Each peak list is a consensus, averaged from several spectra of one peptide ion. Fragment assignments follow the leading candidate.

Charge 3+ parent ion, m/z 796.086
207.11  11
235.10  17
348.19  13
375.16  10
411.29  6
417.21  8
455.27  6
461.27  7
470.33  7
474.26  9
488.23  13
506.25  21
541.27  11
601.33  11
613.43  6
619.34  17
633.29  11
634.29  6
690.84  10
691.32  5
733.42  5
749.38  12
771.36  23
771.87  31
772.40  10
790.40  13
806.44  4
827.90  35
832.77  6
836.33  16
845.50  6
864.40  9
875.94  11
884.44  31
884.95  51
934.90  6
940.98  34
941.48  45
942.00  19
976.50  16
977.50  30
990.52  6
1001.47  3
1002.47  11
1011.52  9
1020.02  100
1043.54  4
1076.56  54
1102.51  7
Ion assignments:
- 1020.02: y17^2+
- 1076.56: y18^2+
- 884.95: y14^2+ iso1
- 941.48: y15^2+ iso1
- 827.90: y13^2+
- 940.98: y15^2+
- 771.87: y12^2+ iso1
- 884.44: y14^2+
- 771.36: y12^2+
- 506.25: b5
- 942.00: y15^2+ iso2
- 235.10: b2
- 619.34: b6
- 976.50: y16^2+
- 790.40: precursor-NH3^3+
- 348.19: b3
- 488.23: b5-H2O
- 749.38: y6
- 633.29: y10^2+
- 601.33: b6-H2O
- 207.11: a2
- 875.94: y14-NH3^2+
- 772.40: y19^3+
- 474.26: y4
- 1011.52: y17-NH3^2+
- 864.40: y7
- 417.21: b4-H2O
- 1102.51: y9
- 845.50: b8
- 411.29: internal AIII
- 1001.47: y8
Suggested sequence: AYLSAIIIYLYTHDFQQAQK
Match confidence: 0.99
Elemental formula: C113H168N26O31; Monoisotopic mass: 2385.2369 Da; Intensity explained: 81%; Bond coverage: 14 of 19; Residues the ladder does not order: Y9-L10, F15-Q16, Q17-K20

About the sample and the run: Derived from Zea mays. Fragmentation used: CID.